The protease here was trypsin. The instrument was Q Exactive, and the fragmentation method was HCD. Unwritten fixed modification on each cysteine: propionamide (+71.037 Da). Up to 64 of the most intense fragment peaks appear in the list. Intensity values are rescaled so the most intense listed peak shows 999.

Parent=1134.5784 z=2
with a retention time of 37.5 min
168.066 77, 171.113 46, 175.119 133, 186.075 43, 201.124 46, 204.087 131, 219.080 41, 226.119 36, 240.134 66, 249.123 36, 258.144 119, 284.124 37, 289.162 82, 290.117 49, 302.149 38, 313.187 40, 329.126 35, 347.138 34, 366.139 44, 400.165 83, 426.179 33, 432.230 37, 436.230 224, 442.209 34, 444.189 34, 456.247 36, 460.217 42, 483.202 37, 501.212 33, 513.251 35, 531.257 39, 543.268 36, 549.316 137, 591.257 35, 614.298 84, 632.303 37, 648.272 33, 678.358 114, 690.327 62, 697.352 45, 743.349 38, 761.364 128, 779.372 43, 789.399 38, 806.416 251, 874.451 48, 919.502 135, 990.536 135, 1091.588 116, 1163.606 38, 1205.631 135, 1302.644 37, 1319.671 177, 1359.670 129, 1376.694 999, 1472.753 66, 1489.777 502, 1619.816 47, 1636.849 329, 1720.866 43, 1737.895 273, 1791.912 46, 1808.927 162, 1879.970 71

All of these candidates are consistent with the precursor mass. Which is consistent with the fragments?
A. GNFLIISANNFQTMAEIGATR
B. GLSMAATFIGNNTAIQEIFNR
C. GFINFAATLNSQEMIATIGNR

GLSMAATFIGNNTAIQEIFNR (B). Series b and y, matched ions: 3 for A, 23 for B and 3 for C.

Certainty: 0.99
Interpreted peaks:
- y(1), 175.119
- y(2), 289.162
- y(3), 436.230
- y(4), 549.316
- y(5), 678.358
- y(6), 806.416
- y(7), 919.502
- y(8), 990.536
- y(9), 1091.588
- y(10), 1205.631
- y(11), 1319.671
- y(12), 1376.694
- y(13), 1489.777
- y(14), 1636.849
- y(15), 1737.895
- y(16), 1808.927
- y(17), 1879.970
- b(2), 171.113
- b(3), 258.144
- b(5), 460.217
- b(6), 531.257
- b(7), 632.303
- b(8), 779.372
- y(11)-NH3, 1302.644
- y(12)-NH3, 1359.670
- y(13)-NH3, 1472.753
- y(14)-NH3, 1619.816
- y(15)-NH3, 1720.866
- y(16)-NH3, 1791.912
- b(3)-H2O, 240.134
- b(5)-H2O, 442.209
- b(6)-H2O, 513.251
- b(7)-H2O, 614.298
- b(8)-H2O, 761.364
- b(9)-H2O, 874.451
- a(5), 432.230
- internal LS, 201.124
- internal SM, 219.080
- internal TF, 249.123
- internal SMA, 290.117
- internal AIQ, 313.187